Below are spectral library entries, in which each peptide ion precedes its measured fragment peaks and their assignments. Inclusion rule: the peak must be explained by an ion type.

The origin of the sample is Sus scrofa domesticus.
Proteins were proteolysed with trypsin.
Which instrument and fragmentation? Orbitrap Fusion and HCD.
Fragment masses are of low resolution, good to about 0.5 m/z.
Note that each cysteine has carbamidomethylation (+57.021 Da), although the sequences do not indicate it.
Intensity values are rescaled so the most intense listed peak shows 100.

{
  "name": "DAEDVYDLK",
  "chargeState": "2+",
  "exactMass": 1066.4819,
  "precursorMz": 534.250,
  "peaks": [[129.03, 39.6, "y1-H2O"], [136.04, 25.6, "immonium Y"], [147.17, 23.1, "y1"], [159.07, 100.0, "a2"], [187.09, 48.5, "b2"], [260.21, 47.1, "y2"], [298.27, 10.0, "b3-H2O"], [316.21, 10.1, "b3"], [375.34, 19.4, "y3"], [376.36, 4.1, "y3 M+1"], [413.31, 8.8, "b4-H2O"], [431.29, 6.5, "b4"], [520.38, 6.2, "y4-H2O"], [538.43, 29.6, "y4"], [539.38, 8.4, "y4 M+1"], [637.54, 16.4, "y5"], [638.52, 8.0, "y5 M+1"], [752.53, 29.2, "y6"], [753.51, 15.2, "y6 M+1"], [881.65, 22.7, "y7"], [882.59, 12.1, "y7 M+1"]]
}
P(correct): 99%

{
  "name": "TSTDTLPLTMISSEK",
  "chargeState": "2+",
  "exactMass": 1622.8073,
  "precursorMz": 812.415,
  "peaks": [[189.14, 12.0, "b2"], [272.20, 5.1, "b3-H2O"], [387.30, 7.2, "b4-H2O"], [405.33, 9.8, "b4"], [450.42, 16.5, "y4"], [451.41, 2.7, "y4 M+1"], [488.35, 7.8, "b5-H2O"], [506.39, 6.1, "b5"], [563.48, 9.1, "y5"], [564.44, 2.2, "y5 M+1"], [601.47, 5.7, "b6-H2O"], [602.49, 2.7, "b6-H2O M+1"], [619.53, 2.9, "b6"], [694.53, 5.6, "y6"], [695.52, 2.2, "y6 M+1"], [795.63, 9.6, "y7"], [796.57, 3.9, "y7 M+1"], [1005.81, 100.0, "y9"], [1006.83, 56.2, "y9 M+1"], [1118.93, 11.0, "y10"], [1119.94, 5.3, "y10 M+1"]]
}
P(correct): 99%